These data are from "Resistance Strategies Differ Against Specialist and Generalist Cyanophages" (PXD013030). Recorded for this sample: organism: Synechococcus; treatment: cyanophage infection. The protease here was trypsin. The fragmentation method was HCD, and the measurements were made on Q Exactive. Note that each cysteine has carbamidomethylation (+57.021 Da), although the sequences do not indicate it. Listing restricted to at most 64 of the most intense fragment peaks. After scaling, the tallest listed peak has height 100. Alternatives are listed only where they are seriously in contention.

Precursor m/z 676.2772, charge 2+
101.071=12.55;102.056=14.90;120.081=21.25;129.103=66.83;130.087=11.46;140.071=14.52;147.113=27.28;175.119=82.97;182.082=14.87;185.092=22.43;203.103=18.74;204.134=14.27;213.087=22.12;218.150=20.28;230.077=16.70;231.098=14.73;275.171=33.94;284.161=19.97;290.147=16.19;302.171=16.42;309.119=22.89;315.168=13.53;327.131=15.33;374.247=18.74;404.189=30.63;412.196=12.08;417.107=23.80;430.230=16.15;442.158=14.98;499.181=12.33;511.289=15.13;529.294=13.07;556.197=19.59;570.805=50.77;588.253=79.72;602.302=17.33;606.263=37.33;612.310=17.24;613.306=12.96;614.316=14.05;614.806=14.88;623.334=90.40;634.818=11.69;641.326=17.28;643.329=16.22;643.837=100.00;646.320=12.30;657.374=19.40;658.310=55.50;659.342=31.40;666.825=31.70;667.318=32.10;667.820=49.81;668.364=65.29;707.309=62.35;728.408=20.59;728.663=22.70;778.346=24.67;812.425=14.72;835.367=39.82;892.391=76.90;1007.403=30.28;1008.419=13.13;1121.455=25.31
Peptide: ETNDGGATW[+15.9949]NDR
Posterior probability: 0.90
Runners-up: -
Modifications: oxidation on W9 | Theoretical neutral mass: 1350.5436 Da | Share of listed intensity explained: 34% | Backbone bonds with an ion: 9 of 11 | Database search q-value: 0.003 | Observed mass: 1350.540 Da | Stretches of unproven order: E1-T2, N3-D4
Fragment ions:
- 175.12: y1
- 290.15: y2
- 404.19: y3
- 606.26: y4
- 707.31: y5
- 778.35: y6
- 835.37: y7
- 892.39: y8
- 1121.46: y10
- 231.10: b2
- 588.25: y4-H2O
- 213.09: b2-H2O
- 327.13: b3-H2O
- 442.16: b4-H2O
- 499.18: b5-H2O
- 556.20: b6-H2O
- 102.06: a1
- 203.10: a2
- 230.08: int DGG